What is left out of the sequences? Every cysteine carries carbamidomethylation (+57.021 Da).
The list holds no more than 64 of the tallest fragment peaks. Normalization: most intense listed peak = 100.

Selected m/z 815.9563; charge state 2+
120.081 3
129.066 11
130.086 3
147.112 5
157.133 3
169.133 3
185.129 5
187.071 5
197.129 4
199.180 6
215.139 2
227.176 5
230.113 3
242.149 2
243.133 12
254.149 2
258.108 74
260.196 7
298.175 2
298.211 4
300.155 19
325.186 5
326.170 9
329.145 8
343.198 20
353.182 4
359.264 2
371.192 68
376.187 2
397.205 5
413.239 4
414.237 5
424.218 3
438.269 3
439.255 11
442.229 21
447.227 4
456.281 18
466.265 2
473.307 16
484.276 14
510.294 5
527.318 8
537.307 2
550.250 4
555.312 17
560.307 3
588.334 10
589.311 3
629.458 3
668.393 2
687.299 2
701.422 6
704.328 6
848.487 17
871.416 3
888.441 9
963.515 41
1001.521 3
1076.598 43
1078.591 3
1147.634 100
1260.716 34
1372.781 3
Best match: AGELIALDFIDNVIK
Match confidence: 99%
Bonds covered: 13 of 14; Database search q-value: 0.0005; Residues the ladder does not order: A1-G2
Peak identities: 1147.63 y10 | 258.11 b3 | 371.19 b4 | 1076.60 y9 | 963.52 y8 | 1260.72 y11 | 442.23 internal-IDNV | 343.20 a4 | 300.16 internal-GEL | 456.28 y4-NH3 | 555.31 b6 | 848.49 y7 | 473.31 y4 | 484.28 b5 | 243.13 internal-EL | 129.07 b2 | 588.33 y5 | 329.15 internal-DNV | 527.32 a6 | 260.20 y2 | 701.42 y6 | 199.18 internal-LI-CO | 187.07 internal-GE | 147.11 y1 | 185.13 internal-IA | 227.18 internal-LI | 298.21 internal-LIA | 353.18 b4-H2O | 413.24 internal-GELI | 447.23 internal-ALDF | 230.11 a3 | 130.09 y1-NH3 | 157.13 internal-IA-CO | 120.08 imm(F) | 376.19 internal-LDF | 466.27 b5-H2O | 668.39 b7 | 359.26 y3 | 215.14 internal-EL-CO | 537.31 b6-H2O

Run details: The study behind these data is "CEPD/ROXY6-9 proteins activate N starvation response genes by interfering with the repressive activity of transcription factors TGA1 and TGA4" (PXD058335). Organism of origin: Arabidopsis thaliana. The sample: strain: Col-0; material: root; treatment: biotin 150 µM, 1 h; extract: streptavidin pull-down of biotinylated proteins. Digestion: trypsin. Measurements were performed with Q Exactive HF as the instrument. Fragment m/z values are singly charged equivalents where a charge could be assigned, and as recorded otherwise.